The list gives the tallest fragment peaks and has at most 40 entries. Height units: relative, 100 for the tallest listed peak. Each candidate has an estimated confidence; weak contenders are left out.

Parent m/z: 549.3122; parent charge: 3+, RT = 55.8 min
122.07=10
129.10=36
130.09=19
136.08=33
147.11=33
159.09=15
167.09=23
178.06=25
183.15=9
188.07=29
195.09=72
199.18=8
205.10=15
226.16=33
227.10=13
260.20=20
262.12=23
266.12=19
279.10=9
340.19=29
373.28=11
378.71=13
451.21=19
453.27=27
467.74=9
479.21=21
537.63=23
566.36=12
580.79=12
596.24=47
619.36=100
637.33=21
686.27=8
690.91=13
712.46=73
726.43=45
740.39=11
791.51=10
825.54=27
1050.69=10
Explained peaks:
y1+	147.11
y2+	260.20
y3+	373.28
y6+	712.46
y7+	825.54
y9+	1050.69
y12++	690.91
y13++	726.43
b2+	195.09
b3+	266.12
b6+	596.24
b9++	467.74
b11++	580.79
b12++	637.33
y1-H2O+	129.10
y1-NH3+	130.09
a2+	167.09
internal PK	226.16
internal PE	227.10
internal LPE	340.19
internal LPEL	453.27
internal PELLL	566.36
Ranking:
1) GHASENPKLPELLLK, probability 99%
Calculated mass: 1644.9199 Da
Error: -3.1 ppm
Explained intensity: 61%
Bond coverage: 9 of 14
Protein: Acetyl-CoA carboxylase 1 (Acaca, Q5SWU9)
Organism: Mus musculus
Order taken from the database: G1-H2, S4-N6, P7-K8, P10-E11

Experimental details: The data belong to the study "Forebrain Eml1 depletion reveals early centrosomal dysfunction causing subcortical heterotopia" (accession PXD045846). organism=Mus musculus. Experimental condition: strain: Neuro2A; material: cells; genotype: BioID-EML1 wild type; treatment: biotin; dose: 0.05 mM; extract: streptavidin pull-down of biotinylated proteins. The proteins were cleaved with trypsin. These are HCD spectra acquired on Q Exactive.